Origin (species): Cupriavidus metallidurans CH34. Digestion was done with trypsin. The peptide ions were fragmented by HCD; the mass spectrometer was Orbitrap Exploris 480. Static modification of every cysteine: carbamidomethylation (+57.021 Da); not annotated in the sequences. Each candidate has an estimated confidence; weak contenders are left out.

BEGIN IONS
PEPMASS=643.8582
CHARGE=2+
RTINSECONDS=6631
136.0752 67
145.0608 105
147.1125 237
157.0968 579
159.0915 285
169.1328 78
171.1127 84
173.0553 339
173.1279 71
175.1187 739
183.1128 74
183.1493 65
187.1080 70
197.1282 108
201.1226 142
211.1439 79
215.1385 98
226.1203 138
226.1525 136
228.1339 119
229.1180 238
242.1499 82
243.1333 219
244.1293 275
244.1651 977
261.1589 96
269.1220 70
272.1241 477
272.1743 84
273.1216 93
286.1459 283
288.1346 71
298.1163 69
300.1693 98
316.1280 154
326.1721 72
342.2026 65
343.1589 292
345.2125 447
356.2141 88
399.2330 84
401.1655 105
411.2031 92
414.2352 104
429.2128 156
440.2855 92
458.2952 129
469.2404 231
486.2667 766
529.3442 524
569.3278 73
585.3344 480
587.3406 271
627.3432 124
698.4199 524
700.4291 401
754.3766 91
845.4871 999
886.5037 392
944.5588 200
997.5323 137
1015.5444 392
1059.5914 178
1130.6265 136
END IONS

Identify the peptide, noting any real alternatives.
GVADVFLVPVDR
Confidence: confident, 99%

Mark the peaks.
157.0968 is b2; 175.1187 is y1; 228.1339 is b3; 273.1216 is y2-NH3; 343.1589 is b4; 469.2404 is y4-NH3; 486.2667 is y4; 585.3344 is y5; 698.4199 is y6; 845.4871 is y7; 944.5588 is y8; 1059.5914 is y9; 1130.6265 is y10
Likely co-fragmented peptide: DGVEWLELTPK, 2+, precursor 643.84. Ions: 147.1125 is y1; 173.0553 is b2; 244.1651 is y2; 272.1241 is b3; 345.2125 is y3; 401.1655 is b4; 458.2952 is y4; 587.3406 is y5; 886.5037 is y7; 1015.5444 is y8